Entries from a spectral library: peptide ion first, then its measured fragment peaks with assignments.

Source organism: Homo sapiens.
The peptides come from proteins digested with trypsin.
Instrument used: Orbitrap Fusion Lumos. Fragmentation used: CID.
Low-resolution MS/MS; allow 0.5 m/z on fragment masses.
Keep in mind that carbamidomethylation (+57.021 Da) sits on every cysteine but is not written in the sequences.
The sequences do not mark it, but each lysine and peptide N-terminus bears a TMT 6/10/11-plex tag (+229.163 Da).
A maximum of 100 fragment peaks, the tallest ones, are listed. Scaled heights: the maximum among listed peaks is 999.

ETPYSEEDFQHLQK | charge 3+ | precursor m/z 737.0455
230.16/69;251.14/46;359.21/59
376.35/285 "y1";377.77/378 "y4 2+";433.00/166
459.60/40;460.27/137 "b2";461.16/39 "b2 isotope"
473.18/42;486.37/98 "y2-H2O";487.37/177 "y2-NH3"
497.84/140;503.37/53;504.40/999 "y2"
505.39/91 "y2 isotope";506.55/78;515.42/223 "y6 2+"
572.88/169 "y7 2+";601.38/41;612.08/44
617.49/840 "y3";618.50/69 "y3 isotope";620.51/51
628.59/46;637.43/77 "y8 2+";662.37/55
671.95/174;699.80/68;704.76/88
707.54/73;708.37/44;709.75/93
714.26/46;715.12/62;715.72/148
716.77/50;718.05/51;719.25/101
720.47/270 "b4";721.64/139 "b4 isotope";722.53/105
725.40/136;726.33/78;728.57/43 "b10 2+"
731.21/59;754.51/455 "y4";755.62/85 "y4 isotope"
769.61/40;775.03/166;782.98/232
785.60/60;786.55/42;787.82/124
788.67/63;789.40/52;790.42/45
794.76/161;797.03/711 "b11 2+";807.45/128 "b5"
810.82/60;819.74/208;820.64/65
822.82/70;827.31/64;839.59/97
844.61/49;853.49/413 "b12 2+";854.25/57
856.39/52;857.00/46;862.07/50
865.65/50 "y5-NH3";866.71/47;875.41/123 "y12 2+"
876.04/40;882.61/98 "y5";885.68/44
894.44/52;899.84/133;903.63/43
917.43/267;918.15/41;924.94/42
926.13/144 "y13 2+";927.19/42;932.62/103
933.22/89;936.52/149 "b6";937.26/45
1000.62/53;1017.75/55;1026.42/262
1027.78/166;1065.55/187 "b7";1180.61/560 "b8"
1181.64/73 "b8 isotope";1327.64/164 "b9";1455.67/533 "b10"
1456.65/113 "b10 isotope"
Estimated confidence: 0.99

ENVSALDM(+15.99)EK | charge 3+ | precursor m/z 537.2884
229.12/31;230.19/107;263.09/59
277.02/27;294.74/33;300.15/22
308.63/20;315.29/78;317.68/22
321.23/54;326.77/182 "y3 2+";343.26/104
352.17/20;356.74/193 "b5-H2O 2+";360.36/55
365.85/64;375.24/115;376.29/674 "y1"
377.29/39 "y1 isotope";378.26/18;384.28/451 "y4 2+"
387.21/24;392.16/73;399.60/19
400.35/206;422.41/234 "b6 2+";431.82/255 "y5-H2O 2+"
433.22/18;436.95/21;440.86/286 "y5 2+"
447.14/24;453.92/19;467.30/42
471.06/43;473.36/21 "b2";476.43/110 "y6 2+"
477.48/23;479.77/96 "b7 2+";487.24/47
488.14/40;489.25/19;490.31/19
493.43/400;498.36/19;501.36/35
502.46/18;504.26/46;505.36/473 "y2"
506.40/40 "y2 isotope";509.37/999;510.08/171
513.05/146;514.22/27;515.47/54
516.07/545;517.39/30;519.47/118
520.60/60;521.64/47;522.35/35
525.42/136;527.59/23;528.44/150
531.33/78;544.38/26;553.26/144 "b8 2+"
553.87/28;561.31/29;572.43/144 "b3"
573.41/26 "b3 isotope";576.22/21;585.83/30
603.68/33;608.95/76;617.92/256
634.36/21 "y3-H2O";641.37/54 "b4-H2O";652.36/196 "y3"
653.31/29 "y3 isotope";659.38/128 "b4";663.35/39
712.37/34;717.57/24;727.50/19
730.44/719 "b5";731.41/96 "b5 isotope";745.53/44
749.41/66 "y4-H2O";767.44/263 "y4";768.40/29 "y4 isotope"
805.61/18;842.81/20;843.55/437 "b6"
844.50/71 "b6 isotope";880.50/28 "y5";915.63/28
916.57/39;918.64/20;958.56/175 "b7"
959.54/27 "b7 isotope"
Estimated confidence: 0.99

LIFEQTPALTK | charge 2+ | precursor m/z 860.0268
315.22/79 "a1";342.31/20;343.32/260 "b1"
376.31/159 "y1";428.42/47 "a2";455.32/15
456.37/347 "b2";457.36/13 "b2 isotope";477.32/175 "y2"
556.52/12;575.47/30 "a3";590.46/122 "y3"
591.29/22 "y3 isotope";601.58/14;603.46/254 "b3"
604.35/26 "b3 isotope";605.36/12;621.54/12
642.94/12;661.48/55 "y4";702.39/12
704.51/63 "a4";731.54/14;732.51/435 "b4"
733.47/15 "b4 isotope";740.51/27 "y5-H2O";749.58/84
756.34/13;757.58/30;758.55/999 "y5"
759.43/48 "y5 isotope";773.90/12;780.84/18
781.56/28;782.76/22;805.59/20
815.58/103;816.45/12;828.22/15
829.34/25;830.47/20;831.54/19
832.57/74 "a5";833.53/14;837.20/18
838.11/192;839.02/13;841.94/62
842.97/13;851.21/295 "prec-H2O 2+";888.52/19
889.48/22;906.32/12;914.51/18
917.60/123;933.69/60 "a6";943.52/70 "b6-H2O"
961.63/531 "b6";962.55/33 "b6 isotope";963.45/18
969.65/36 "y7-H2O";970.65/95 "y7-NH3";987.63/263 "y7"
988.53/22 "y7 isotope";1014.41/14;1062.60/15
1098.66/40 "y8-H2O";1101.83/14;1115.61/23
1116.68/258 "y8";1117.70/20 "y8 isotope";1128.60/12
1129.72/107 "b8";1130.62/19 "b8 isotope";1214.98/17
1219.79/12;1242.74/128 "b9";1243.52/17
1245.72/29 "y9-H2O";1246.74/12;1262.96/17
1263.79/585 "y9";1264.86/30 "y9 isotope";1299.87/18
1325.85/37 "b10-H2O";1343.80/121 "b10";1358.85/13
1361.82/33;1376.81/333 "y10";1377.76/31 "y10 isotope"
1489.93/81;1543.88/28;1544.96/16
1545.78/13;1547.02/20;1561.01/164
1561.94/174;1562.99/68;1563.97/123
1564.97/108
Estimated confidence: 0.98